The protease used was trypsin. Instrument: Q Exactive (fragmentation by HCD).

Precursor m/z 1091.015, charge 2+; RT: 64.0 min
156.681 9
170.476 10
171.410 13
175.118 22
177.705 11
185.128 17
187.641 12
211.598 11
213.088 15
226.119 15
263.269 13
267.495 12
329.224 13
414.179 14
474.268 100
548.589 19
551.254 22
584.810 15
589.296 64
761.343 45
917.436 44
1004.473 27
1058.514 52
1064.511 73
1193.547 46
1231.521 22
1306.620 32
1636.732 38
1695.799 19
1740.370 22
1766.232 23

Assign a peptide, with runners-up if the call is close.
{"LAC[Carbamidomethyl]SLSDQIEFGVGDDGIER": "secure, 99%"}

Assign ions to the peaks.
y1 (175.118), b2 (185.128), b4-H2O (414.179), y4 (474.268), y5 (589.296), y7 (761.343), y9 (917.436), y10 (1064.511), y11 (1193.547), y12 (1306.620), y15 (1636.732)

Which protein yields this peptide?
La-related protein 1A (MMYC01_204359, A0A175W735), residues 678 to 697.